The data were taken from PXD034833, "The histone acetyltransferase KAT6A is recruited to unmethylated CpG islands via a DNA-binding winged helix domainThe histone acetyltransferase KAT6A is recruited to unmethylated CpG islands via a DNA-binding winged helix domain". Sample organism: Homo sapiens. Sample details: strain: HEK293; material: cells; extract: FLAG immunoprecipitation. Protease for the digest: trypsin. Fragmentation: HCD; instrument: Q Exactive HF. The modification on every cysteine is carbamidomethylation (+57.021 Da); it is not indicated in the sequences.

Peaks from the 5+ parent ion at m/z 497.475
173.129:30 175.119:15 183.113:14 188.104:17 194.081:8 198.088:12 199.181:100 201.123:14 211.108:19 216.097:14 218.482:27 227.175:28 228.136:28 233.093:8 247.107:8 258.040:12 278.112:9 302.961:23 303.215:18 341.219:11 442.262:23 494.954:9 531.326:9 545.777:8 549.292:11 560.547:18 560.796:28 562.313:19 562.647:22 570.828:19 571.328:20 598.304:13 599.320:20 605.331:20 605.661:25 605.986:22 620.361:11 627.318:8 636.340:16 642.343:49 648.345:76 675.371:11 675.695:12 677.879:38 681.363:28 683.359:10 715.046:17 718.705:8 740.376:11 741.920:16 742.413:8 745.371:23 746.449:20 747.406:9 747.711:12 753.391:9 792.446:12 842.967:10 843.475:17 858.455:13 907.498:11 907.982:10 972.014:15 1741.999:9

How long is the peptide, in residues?
It has 22 residues.

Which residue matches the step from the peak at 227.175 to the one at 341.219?
A gap of 114.044 fits asparagine (N), residue mass 114.043.

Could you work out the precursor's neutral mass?
Neutral mass: 2482.339 Da; formula: (m/z − 1.00728) × 5.

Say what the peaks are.
* 303.215 = y2 +RK
* 531.326 = y4 +LD
* 746.449 = y6 +SK
* 570.828 = y10²⁺
* 620.361 = y11²⁺ +V
* 677.879 = y12²⁺ +D
* 741.920 = y13²⁺ +K
* 494.954 = y13³⁺
* 792.446 = y14²⁺ +T
* 842.967 = y15²⁺ +T
* 562.313 = y15³⁺
* 907.498 = y16²⁺ +E
* 605.331 = y16³⁺
* 972.014 = y17²⁺ +E
* 648.345 = y17³⁺
* 681.363 = y18³⁺ +V
* 715.046 = y19³⁺ +T
* 227.175 = b2 +LL
* 341.219 = b3 +N
* 442.262 = b4 +T
* 199.181 = a2
* 173.129 = internal TV-CO
* 183.113 = internal TV-H2O
* 188.104 = internal NT-CO
* 198.088 = internal NT-H2O
* 201.123 = internal TV
* 216.097 = internal NT
* 228.136 = internal LN
* 562.647 = y15³⁺ 13C
* 571.328 = y10²⁺ 13C
* 605.661 = y16³⁺ 13C
* 843.475 = y15²⁺ 13C

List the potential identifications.
#1 LLNTVEETTKDVSGLHSKLDRK (prob. 99%)

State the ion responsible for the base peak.
m/z 199.181 is a2: the first 2 residues (LL), charge 1+, minus CO.

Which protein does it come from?
Kinesin-like protein KIF11 (KIF11, P52732), residues 499 to 520.